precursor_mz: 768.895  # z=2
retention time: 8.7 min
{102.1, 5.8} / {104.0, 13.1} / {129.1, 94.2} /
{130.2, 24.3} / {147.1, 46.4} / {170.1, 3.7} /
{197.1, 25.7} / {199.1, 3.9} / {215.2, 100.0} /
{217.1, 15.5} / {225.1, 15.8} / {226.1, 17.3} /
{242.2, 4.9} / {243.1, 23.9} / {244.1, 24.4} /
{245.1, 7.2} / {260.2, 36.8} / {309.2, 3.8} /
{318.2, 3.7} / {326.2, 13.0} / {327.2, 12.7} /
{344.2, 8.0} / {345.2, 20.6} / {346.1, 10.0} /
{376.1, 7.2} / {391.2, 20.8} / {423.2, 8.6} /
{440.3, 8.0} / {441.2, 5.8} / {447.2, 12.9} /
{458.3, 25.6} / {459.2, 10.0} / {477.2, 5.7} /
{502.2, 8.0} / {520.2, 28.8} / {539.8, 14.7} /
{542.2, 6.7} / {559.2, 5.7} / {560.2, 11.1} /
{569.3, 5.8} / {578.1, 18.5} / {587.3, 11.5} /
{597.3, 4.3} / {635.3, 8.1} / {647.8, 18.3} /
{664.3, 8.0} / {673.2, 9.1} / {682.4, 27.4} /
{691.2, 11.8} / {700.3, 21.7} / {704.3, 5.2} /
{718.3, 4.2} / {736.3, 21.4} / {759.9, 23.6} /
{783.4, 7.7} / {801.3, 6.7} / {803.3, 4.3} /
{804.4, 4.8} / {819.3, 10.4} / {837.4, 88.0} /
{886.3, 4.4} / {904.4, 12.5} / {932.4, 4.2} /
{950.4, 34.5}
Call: EITDKITTDEMIK
Probability correct: 99%
Mods: none | Formula: C65H113N15O25S | Theoretical neutral mass: 1535.7753 Da | Share of listed intensity explained: 69% | Backbone bonds with an ion: 12 of 12 | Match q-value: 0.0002 | Measured neutral mass: 1535.775 Da
Peak assignments:
- a1, 102.1
- immonium M, 104.0
- y1-18, 129.1
- y1, 147.1
- a2, 215.2
- b2-18, 225.1
- y2-18, 242.2
- b2, 243.1
- y2, 260.2
- b3-18, 326.2
- b3, 344.2
- y3, 391.2
- b4, 459.2
- y4-18, 502.2
- y4, 520.2
- y9^2, 539.8
- a5, 559.2
- b5-18, 569.3
- b5, 587.3
- y10^2, 597.3
- y5, 635.3
- y11^2, 647.8
- b6-18, 682.4
- b6, 700.3
- y12^2, 704.3
- y6-18, 718.3
- y6, 736.3
- precursor-18^2, 759.9
- b7-18, 783.4
- b7, 801.3
- y7-18, 819.3
- y7, 837.4
- y8-18, 932.4
- y8, 950.4

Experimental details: The proteins underwent trypsin digestion. Instrument = Orbitrap Fusion Lumos. Fragment tolerance: 0.5 m/z.